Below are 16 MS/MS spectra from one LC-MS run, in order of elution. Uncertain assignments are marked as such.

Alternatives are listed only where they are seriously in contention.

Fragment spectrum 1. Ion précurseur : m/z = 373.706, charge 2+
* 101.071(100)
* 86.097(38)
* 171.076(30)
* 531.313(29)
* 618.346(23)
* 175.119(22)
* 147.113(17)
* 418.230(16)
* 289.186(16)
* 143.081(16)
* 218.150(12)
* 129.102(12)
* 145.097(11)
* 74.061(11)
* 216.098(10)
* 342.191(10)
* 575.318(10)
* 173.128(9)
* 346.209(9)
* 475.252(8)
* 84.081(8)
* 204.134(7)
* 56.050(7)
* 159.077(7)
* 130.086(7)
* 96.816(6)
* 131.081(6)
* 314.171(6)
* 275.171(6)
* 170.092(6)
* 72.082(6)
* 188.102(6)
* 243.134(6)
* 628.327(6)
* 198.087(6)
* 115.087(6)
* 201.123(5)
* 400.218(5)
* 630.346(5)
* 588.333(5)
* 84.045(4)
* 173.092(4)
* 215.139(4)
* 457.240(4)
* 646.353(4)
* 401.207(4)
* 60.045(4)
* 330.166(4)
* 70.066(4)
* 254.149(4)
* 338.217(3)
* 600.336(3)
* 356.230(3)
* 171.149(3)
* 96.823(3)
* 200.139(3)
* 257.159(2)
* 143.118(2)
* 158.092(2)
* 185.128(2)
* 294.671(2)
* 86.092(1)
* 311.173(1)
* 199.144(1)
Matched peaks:
147.113  y1
218.150  y2
289.186  y3
418.230  y4
531.313  y5
618.346  y6
216.098  b2
129.102  y1-H2O
130.086  y1-NH3
200.139  y2-H2O
201.123  y2-NH3
400.218  y4-H2O
401.207  y4-NH3
600.336  y6-H2O
198.087  b2-H2O
311.173  b3-H2O
101.071  a1
188.102  a2
115.087  AA-CO internal
143.081  AA internal
215.139  LE-CO internal
243.134  LE internal
314.171  LEA internal
330.166  SLE internal
60.045  immonium S
84.045  immonium E-H2O
84.081  immonium K-NH3
86.097  immonium L/I
Likeliest peptide: [+57.0215]-ASLEAAK
Posterior probability: 0.75

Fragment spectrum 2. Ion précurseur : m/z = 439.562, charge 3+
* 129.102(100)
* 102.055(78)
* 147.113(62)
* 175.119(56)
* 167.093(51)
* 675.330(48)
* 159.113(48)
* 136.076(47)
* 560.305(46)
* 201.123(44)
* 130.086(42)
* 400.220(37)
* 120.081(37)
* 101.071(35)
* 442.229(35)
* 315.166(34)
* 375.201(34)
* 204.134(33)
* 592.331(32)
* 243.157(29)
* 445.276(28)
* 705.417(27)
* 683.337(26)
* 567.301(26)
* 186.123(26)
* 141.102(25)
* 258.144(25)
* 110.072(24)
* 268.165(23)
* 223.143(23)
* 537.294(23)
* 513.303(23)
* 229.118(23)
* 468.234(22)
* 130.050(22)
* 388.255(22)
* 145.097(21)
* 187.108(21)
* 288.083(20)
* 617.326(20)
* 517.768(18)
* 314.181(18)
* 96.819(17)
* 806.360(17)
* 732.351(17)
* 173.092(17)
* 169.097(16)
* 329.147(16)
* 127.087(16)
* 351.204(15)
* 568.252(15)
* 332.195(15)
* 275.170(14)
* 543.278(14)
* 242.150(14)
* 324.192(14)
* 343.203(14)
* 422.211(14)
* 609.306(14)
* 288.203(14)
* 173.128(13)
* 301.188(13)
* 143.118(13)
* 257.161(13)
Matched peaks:
147.113  y1
275.170  y2
388.255  y3
560.305  y5
675.330  y6
400.220  b3
513.303  b4
130.086  y1-NH3
257.161  y2-H2O
258.144  y2-NH3
543.278  y5-NH3
268.165  b2-NH3
129.102  a1
288.083  DGD internal
101.071  immonium Q
102.055  immonium E
Likeliest peptide: [+57.0215]-VKDLEDGDLQK
Posterior probability: 0.35
Alternatives: VK[+57.0215]DLEDGDLQK, 0.30; VKD[+57.0215]LEDGDLQK, 0.05
The fragments leave the site open.

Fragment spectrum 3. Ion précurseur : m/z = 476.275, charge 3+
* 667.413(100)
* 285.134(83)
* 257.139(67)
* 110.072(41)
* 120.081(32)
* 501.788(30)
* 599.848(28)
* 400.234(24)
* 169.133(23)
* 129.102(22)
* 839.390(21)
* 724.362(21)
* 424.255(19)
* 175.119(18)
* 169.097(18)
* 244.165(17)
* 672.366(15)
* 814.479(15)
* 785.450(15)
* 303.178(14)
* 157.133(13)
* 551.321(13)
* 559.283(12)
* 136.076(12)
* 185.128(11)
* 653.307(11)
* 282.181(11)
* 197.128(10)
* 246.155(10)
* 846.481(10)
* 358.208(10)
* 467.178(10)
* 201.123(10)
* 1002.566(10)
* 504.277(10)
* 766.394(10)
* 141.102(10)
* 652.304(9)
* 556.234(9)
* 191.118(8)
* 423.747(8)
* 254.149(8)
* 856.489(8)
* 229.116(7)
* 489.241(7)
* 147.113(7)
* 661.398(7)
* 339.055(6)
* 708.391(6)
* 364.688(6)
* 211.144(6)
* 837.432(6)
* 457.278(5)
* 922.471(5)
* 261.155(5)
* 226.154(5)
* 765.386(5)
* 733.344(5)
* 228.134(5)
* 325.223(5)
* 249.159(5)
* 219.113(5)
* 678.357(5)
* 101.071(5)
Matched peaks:
175.119  y1
661.398  y6
846.481  y8
423.747  y8++
1002.566  y10
501.788  y10++
551.321  y11++
599.848  y12++
400.234  y12+++
228.134  b3
424.255  b5
101.071  immonium Q
Likeliest peptide: GGIPVGVGQGTTVKR via the M+1 peak
Posterior probability: 0.75

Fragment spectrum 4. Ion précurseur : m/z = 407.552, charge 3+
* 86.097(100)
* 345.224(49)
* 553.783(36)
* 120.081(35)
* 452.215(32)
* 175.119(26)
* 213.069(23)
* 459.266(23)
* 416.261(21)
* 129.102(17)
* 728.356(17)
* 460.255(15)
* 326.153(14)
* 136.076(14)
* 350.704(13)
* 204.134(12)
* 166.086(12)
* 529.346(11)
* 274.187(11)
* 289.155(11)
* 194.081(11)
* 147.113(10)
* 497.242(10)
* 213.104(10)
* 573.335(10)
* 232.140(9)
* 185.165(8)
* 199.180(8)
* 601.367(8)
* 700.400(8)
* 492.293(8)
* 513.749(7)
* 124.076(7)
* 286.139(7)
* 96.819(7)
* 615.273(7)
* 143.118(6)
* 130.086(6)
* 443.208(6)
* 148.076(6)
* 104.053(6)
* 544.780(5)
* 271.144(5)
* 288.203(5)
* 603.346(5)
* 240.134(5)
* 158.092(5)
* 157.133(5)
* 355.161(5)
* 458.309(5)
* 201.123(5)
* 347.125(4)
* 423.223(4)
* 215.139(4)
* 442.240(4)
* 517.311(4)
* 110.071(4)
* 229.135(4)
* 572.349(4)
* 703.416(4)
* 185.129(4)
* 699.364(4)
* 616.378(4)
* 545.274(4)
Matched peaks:
175.119  y1
274.187  y2
345.224  y3
492.293  y4
497.242  y8++
553.783  y9++
728.356  b6
158.092  y1-NH3
544.780  y9-H2O++
545.274  y9-NH3++
199.180  a2
86.097  immonium L/I
120.081  immonium F
Likeliest peptide: ILRDDDFAVR via the M+1 peak
Posterior probability: 0.99
Order not shown by the fragments: R3-D6

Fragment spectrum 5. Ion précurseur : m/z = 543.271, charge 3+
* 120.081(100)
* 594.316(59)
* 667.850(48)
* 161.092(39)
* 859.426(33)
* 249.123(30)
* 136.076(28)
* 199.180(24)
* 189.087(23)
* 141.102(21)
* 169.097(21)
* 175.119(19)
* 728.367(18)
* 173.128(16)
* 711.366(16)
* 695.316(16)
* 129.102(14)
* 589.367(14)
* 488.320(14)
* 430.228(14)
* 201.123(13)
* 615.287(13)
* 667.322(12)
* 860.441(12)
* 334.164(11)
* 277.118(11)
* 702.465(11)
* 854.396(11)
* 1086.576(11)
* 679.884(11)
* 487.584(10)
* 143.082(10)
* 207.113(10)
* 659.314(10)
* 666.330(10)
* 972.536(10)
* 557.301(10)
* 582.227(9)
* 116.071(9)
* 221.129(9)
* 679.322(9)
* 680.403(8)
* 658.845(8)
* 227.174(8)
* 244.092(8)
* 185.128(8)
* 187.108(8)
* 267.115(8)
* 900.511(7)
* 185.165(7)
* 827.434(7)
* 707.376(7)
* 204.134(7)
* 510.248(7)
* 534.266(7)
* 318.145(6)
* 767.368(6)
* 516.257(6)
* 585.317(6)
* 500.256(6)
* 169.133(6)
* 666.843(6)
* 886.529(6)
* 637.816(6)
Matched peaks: none
Likeliest peptide: unassigned

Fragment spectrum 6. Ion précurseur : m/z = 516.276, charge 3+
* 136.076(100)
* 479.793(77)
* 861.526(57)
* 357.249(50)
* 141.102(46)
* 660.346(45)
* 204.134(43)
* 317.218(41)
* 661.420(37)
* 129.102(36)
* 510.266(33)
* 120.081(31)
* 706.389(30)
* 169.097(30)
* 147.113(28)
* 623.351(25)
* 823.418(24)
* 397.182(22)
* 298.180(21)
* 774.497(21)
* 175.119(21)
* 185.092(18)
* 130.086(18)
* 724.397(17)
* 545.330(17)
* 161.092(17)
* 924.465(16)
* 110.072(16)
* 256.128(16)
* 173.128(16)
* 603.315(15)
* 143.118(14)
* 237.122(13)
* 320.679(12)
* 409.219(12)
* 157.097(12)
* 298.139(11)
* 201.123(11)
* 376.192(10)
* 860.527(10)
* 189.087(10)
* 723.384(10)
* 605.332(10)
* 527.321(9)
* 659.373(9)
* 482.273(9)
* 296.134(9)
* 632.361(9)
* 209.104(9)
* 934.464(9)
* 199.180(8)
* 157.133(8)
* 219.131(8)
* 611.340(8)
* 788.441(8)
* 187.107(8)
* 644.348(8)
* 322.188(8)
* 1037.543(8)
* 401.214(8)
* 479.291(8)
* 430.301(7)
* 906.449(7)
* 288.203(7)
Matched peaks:
147.113  y1
204.134  y2
317.218  y3
430.301  y4
545.330  y5
823.418  y7
924.465  y8
1037.543  y9
644.348  y11++
723.384  y13++
189.087  b2
397.182  b4
510.266  b5
623.351  b6
724.397  b7
129.102  y1-H2O
130.086  y1-NH3
187.107  y2-NH3
527.321  y5-H2O
906.449  y8-H2O
706.389  b7-H2O
161.092  a2
482.273  a5
209.104  AH internal
296.134  SAH internal
322.188  AHL internal
409.219  SAHL internal
110.072  immonium H
136.076  immonium Y
Likeliest peptide: TSAHLLTYDS[+27.9949]ILGK
Posterior probability: 0.90
Order not shown by the fragments: Y8-D9

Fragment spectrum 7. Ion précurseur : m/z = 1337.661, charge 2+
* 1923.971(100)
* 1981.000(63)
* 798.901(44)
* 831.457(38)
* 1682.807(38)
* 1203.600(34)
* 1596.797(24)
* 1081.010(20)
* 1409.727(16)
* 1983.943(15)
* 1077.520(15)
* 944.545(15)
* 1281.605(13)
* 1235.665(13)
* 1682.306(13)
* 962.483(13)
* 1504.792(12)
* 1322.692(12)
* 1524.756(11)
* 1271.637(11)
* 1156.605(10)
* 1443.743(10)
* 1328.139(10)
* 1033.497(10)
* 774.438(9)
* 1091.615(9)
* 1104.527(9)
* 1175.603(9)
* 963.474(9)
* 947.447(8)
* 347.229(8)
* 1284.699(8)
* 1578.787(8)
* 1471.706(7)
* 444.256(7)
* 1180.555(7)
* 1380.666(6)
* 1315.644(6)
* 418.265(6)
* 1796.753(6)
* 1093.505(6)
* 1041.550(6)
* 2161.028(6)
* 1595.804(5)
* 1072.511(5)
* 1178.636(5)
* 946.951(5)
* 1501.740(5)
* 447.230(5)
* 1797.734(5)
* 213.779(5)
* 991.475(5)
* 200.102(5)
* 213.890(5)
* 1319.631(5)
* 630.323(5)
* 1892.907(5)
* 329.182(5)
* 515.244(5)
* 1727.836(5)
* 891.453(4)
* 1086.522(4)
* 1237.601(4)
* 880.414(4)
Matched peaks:
444.256  y4
630.323  y6
1156.605  y10
1271.637  y11
1596.797  y14
798.901  y14++
891.453  b9
1077.520  b11
1578.787  y14-H2O
Likeliest peptide: VVQAFTTGSADPLDDLRQEGEPTAR via the M+1 peak
Posterior probability: 0.90
Order not shown by the fragments: V1-S9, A10-D11, P12-D14, L16-E19, G20-E21, P22-R25

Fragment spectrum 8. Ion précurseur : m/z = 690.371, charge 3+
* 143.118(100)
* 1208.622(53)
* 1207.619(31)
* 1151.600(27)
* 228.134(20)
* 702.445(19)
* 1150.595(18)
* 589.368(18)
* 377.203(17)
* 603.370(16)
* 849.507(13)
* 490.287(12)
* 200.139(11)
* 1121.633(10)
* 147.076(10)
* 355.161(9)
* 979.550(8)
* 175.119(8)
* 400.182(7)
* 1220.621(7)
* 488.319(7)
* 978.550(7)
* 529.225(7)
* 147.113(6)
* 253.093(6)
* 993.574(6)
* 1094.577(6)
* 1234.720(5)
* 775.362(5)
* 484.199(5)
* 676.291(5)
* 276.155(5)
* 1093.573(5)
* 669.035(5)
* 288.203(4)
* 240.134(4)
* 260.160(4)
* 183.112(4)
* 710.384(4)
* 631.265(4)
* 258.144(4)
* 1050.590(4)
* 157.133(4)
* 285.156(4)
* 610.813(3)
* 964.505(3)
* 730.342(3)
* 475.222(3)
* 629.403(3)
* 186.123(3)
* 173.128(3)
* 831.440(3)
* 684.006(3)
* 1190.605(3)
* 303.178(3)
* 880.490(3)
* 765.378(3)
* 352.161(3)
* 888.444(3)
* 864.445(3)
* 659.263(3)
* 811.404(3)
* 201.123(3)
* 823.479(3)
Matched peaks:
147.113  y1
276.155  y2
377.203  y3
490.287  y4
603.370  y5
702.445  y6
849.507  y7
978.550  y8
1093.573  y9
1150.595  y10
1207.619  y11
258.144  y2-H2O
228.134  LGG internal
979.550  y8 M+1
1094.577  y9 M+1
Likeliest peptide: YAGTDIKLGGDEFVLLTEK
Posterior probability: 0.90
Order not shown by the fragments: Y1-L8

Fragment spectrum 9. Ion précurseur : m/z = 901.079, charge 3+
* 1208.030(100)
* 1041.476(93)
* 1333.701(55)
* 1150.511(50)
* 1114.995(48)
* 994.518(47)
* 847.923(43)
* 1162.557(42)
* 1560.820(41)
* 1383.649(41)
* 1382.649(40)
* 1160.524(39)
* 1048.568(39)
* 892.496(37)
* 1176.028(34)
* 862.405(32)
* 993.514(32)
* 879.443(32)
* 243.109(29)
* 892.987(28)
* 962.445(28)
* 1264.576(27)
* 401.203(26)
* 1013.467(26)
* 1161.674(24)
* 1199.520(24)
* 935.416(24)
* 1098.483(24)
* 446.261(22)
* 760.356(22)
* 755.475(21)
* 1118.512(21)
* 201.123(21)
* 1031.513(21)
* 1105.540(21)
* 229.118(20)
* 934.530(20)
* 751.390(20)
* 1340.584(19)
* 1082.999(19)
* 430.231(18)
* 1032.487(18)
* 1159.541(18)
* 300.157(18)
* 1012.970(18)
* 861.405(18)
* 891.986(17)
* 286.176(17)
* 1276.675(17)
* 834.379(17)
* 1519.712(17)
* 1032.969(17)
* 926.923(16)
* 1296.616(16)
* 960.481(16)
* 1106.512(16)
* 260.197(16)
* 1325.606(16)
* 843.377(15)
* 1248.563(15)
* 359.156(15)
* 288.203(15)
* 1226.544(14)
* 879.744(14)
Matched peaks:
288.203  y2
751.390  y6
879.443  y7
1105.540  y9
1162.557  y10
1382.649  y12
1519.712  y13
760.356  y13++
862.405  y15++
926.923  y16++
962.445  y17++
1012.970  y18++
1041.476  y19++
1114.995  y20++
1150.511  y21++
1208.030  y22++
1264.576  y23++
843.377  y23+++
286.176  b3
401.203  b4
1032.969  y19-NH3++
1082.999  y20-CH4SO++
1118.512  y21-CH4SO++
1176.028  y22-CH4SO++
1199.520  y22-NH3++
201.123  ID-CO internal
229.118  ID internal
300.157  AID internal
359.156  GTAE internal
1013.467  y18++ M+1
1383.649  y12 M+1
Likeliest peptide: TAIDAM[+15.9949]GTAEGFHGYGPEQGYGWLR via the M+1 peak
Posterior probability: 0.99
Order not shown by the fragments: T1-A2, G11-F12, G14-Y15, P17-E18, G20-W23, L24-R25

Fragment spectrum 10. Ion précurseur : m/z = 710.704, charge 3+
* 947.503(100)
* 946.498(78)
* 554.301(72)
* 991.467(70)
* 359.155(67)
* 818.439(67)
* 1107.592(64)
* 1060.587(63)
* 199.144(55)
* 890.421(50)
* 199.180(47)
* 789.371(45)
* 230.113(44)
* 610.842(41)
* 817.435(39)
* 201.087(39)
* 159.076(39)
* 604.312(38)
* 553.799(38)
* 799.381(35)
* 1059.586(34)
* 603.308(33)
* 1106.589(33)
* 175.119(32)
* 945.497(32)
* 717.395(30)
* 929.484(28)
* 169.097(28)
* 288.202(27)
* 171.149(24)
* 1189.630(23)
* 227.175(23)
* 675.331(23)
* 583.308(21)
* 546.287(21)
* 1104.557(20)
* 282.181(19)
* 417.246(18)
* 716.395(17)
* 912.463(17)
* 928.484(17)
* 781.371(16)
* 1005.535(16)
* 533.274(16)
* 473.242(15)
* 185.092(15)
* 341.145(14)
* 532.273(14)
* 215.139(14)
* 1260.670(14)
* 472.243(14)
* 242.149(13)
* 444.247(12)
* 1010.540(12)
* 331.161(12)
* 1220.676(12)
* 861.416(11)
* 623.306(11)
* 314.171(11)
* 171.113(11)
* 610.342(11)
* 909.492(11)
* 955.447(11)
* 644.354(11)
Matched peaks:
175.119  y1
288.202  y2
417.246  y3
546.287  y4
675.331  y5
789.371  y6
890.421  y7
991.467  y8
1104.557  y9
227.175  b2
199.180  a2
Likeliest peptide: LLPAITAESEITTNEEEIR via the M+1 peak
Posterior probability: 0.99
Order not shown by the fragments: P3-E10

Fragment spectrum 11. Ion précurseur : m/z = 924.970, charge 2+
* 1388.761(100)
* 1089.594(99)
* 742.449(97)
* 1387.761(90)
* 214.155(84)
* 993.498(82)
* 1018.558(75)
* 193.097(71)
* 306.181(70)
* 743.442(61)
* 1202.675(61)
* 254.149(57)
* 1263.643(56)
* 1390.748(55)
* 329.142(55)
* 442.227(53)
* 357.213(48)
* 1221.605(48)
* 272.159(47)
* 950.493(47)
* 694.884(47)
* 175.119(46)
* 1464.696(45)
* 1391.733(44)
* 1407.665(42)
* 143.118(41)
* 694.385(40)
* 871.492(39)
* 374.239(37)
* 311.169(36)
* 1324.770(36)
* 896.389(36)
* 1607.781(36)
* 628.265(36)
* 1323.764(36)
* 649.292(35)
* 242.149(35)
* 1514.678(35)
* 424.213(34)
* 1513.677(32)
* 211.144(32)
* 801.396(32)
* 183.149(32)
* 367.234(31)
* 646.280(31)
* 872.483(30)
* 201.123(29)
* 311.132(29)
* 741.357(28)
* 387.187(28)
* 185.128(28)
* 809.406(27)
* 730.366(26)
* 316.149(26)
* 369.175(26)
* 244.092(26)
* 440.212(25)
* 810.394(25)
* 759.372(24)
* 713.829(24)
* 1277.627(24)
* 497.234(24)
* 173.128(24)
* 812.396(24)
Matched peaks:
374.239  y3
742.449  y7
871.492  y8
1018.558  y9
1089.594  y10
1202.675  y11
1390.748  y13
272.159  b3
387.187  b4
646.280  b7
759.372  b8
357.213  y3-NH3
254.149  b3-H2O
369.175  b4-H2O
440.212  b5-H2O
497.234  b6-H2O
628.265  b7-H2O
741.357  b8-H2O
812.396  b9-H2O
143.118  a2
244.092  DAG internal
Likeliest peptide: LGTDAGMLAFEPATVNIK via the M+1 peak
Posterior probability: 0.90
Order not shown by the fragments: L1-T3, G6-M7, P12-V15, N16-K18

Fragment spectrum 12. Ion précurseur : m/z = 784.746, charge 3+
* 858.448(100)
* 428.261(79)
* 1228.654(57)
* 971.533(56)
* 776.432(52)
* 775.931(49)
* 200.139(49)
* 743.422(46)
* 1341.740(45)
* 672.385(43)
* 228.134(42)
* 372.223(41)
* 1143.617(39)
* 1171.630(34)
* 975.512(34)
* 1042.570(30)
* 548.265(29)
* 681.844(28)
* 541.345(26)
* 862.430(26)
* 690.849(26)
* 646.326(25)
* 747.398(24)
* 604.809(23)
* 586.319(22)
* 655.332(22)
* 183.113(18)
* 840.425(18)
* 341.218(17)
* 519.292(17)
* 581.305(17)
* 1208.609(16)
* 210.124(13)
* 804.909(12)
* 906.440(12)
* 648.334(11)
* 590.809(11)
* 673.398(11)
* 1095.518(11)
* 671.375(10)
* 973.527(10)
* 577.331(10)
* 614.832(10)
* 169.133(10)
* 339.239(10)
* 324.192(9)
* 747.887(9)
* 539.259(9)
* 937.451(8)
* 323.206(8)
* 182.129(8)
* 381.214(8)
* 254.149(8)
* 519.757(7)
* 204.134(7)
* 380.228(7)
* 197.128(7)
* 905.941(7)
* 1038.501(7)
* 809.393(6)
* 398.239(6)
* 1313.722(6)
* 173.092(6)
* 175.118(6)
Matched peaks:
175.118  y1
428.261  y4
541.345  y5
672.385  y6
743.422  y7
858.448  y8
971.533  y9
1042.570  y10
1143.617  y11
1313.722  y13
581.305  b5
809.393  b7
937.451  b8
1038.501  b9
519.757  b9++
1095.518  b10
548.265  b10++
1208.609  b11
604.809  b11++
655.332  b12++
690.849  b13++
747.398  b14++
804.909  b15++
840.425  b16++
905.941  b17++
539.259  b10-H2O++
646.326  b12-H2O++
681.844  b13-H2O++
169.133  PV-CO internal
173.092  TA internal
197.128  PV internal
254.149  PVG internal
906.440  b17++ M+1
Likeliest peptide: KSVHEPMQTGITAIDAMIPVGR via the M+1 peak
Posterior probability: 0.99
Order not shown by the fragments: K1-E5, P6-M7, P19-G21

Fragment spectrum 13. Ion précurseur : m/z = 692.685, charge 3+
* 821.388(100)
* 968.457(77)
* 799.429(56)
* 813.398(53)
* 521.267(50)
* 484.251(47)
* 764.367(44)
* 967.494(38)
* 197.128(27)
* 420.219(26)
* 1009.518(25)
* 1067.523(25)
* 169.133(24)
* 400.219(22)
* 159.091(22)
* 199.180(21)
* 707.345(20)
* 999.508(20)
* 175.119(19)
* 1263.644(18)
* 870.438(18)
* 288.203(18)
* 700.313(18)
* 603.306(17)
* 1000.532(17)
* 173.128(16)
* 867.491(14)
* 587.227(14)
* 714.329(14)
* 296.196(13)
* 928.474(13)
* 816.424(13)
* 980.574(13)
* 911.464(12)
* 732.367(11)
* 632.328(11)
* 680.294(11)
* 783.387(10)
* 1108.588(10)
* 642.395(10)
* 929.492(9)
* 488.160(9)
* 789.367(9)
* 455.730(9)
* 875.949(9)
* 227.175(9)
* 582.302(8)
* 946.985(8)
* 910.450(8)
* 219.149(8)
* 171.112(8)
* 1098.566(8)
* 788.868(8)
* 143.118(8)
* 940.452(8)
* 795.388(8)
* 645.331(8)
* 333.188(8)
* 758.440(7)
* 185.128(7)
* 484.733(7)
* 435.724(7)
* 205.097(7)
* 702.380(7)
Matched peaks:
175.119  y1
333.188  y3
420.219  y4
521.267  y5
707.345  y6
764.367  y7
821.388  y8
968.457  y9
484.733  y9++
1067.523  y10
1263.644  y12
632.328  y12++
227.175  b2
714.329  b6
813.398  b7
910.450  b8
1009.518  b9
1108.588  b10
795.388  b7-H2O
199.180  a2
169.133  VP-CO internal
197.128  VP internal
205.097  FG internal
296.196  VPV internal
488.160  DQ[+0.9840]DQ internal
159.091  immonium W
Likeliest peptide: LIDQ[+0.9840]DQVPVVFGGWTSASR
Posterior probability: 0.50
Alternatives: LIDQDQ[+0.9840]VPVVFGGWTSASR, 0.45
The fragments leave the site open.

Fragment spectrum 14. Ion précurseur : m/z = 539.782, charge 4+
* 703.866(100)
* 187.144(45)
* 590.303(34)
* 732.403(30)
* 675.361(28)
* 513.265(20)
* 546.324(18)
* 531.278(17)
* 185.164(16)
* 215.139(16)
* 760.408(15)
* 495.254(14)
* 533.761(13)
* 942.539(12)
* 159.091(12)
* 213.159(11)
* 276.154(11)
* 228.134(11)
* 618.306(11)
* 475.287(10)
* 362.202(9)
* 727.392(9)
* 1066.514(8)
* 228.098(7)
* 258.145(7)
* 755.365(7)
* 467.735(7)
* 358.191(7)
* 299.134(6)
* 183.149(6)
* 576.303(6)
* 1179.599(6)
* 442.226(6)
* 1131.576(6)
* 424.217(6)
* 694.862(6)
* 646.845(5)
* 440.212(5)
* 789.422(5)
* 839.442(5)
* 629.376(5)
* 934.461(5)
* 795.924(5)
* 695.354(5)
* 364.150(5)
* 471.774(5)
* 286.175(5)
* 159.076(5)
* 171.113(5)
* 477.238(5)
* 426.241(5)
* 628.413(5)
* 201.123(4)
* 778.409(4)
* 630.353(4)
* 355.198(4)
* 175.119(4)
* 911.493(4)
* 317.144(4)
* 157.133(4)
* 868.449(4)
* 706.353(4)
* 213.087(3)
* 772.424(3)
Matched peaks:
175.119  y1
531.278  y4
630.353  y5
911.493  y8
513.265  y9++
732.403  y13++
839.442  y15++
364.150  b3
477.238  b4
576.303  b5
355.198  y6-H2O++
Likeliest peptide: AEYLVDLPDINPSPVDLQR via the M+2 peak
Posterior probability: 0.99
Order not shown by the fragments: A1-Y3, L7-I10, P12-P14, D16-Q18

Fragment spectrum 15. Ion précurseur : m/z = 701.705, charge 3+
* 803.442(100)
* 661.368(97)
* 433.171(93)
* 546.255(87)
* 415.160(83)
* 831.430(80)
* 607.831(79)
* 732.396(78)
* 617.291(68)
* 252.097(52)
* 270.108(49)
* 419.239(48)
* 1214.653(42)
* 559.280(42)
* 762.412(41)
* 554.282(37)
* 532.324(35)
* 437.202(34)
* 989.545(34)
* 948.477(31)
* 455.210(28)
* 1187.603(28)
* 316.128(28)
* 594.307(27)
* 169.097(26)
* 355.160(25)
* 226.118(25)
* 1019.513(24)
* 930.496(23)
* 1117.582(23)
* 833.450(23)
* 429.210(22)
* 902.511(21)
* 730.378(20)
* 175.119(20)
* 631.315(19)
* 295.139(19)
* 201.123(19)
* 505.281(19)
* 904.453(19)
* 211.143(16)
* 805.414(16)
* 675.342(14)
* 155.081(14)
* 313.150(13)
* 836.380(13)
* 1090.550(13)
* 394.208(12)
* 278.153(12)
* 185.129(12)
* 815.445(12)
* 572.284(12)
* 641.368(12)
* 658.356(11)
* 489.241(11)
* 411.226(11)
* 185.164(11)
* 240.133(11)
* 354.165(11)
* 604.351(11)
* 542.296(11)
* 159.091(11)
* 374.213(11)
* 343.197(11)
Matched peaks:
175.119  y1
419.239  y3
532.324  y4
661.368  y5
762.412  y6
833.450  y7
948.477  y8
1019.513  y9
1090.550  y10
1187.603  y11
594.307  y11++
316.128  b2
429.210  b3
542.296  b4
641.368  b5
815.445  y7-H2O
240.133  PAA internal
355.160  PAAD internal
159.091  immonium W
Likeliest peptide: WELLVTATPAADATEIPFR via the M+2 peak
Posterior probability: 0.99
Order not shown by the fragments: W1-E2, T6-T8, P17-F18

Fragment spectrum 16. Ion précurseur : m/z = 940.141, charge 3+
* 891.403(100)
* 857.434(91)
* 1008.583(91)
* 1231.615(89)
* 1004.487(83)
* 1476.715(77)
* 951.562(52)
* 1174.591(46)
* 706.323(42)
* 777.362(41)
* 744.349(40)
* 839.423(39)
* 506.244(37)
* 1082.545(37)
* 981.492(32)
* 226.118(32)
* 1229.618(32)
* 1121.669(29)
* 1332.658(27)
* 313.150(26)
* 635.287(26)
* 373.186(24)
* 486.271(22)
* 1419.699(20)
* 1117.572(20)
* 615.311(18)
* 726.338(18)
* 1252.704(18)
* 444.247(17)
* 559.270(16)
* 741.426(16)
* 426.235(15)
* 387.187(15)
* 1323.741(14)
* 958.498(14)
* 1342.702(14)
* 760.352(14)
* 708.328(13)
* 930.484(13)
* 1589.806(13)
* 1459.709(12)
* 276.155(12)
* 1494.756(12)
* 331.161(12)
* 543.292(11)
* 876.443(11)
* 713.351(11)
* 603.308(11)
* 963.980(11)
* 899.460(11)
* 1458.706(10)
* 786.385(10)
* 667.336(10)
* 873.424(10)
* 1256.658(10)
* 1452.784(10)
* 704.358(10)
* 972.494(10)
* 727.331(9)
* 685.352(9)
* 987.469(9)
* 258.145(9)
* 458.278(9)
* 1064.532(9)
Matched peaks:
276.155  y2
506.244  y4
635.287  y5
706.323  y6
777.362  y7
891.403  y8
1004.487  y9
1117.572  y10
1174.591  y11
1231.615  y12
1332.658  y13
1419.699  y14
1476.715  y15
1589.806  y16
981.492  y19++
331.161  b4
444.247  b5
559.270  b6
744.349  b8
857.434  b9
1082.545  b11
1229.618  b12
1342.702  b13
258.145  y2-H2O
387.187  y3-H2O
987.469  y9-NH3
1458.706  y15-H2O
972.494  y19-H2O++
313.150  b4-H2O
426.235  b5-H2O
726.338  b8-H2O
727.331  b8-NH3
839.423  b9-H2O
1064.532  b11-H2O
226.118  PQ internal
373.186  PQF internal
486.271  LPQF internal
543.292  PQFIG internal
1459.709  y15-H2O M+1
Likeliest peptide: TASALN[+0.9840]GQLPQFIGSTGGLLNAAETEEK
Posterior probability: 0.98
Order not shown by the fragments: T1-A4, G7-Q8, P10-Q11, T25-E26, E27-K28

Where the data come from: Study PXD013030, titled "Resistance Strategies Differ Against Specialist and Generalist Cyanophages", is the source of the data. Sample details: organism: Synechococcus; treatment: uninfected. Proteins were proteolysed with trypsin. For these measurements the instrument was Q Exactive and fragmentation was done by HCD.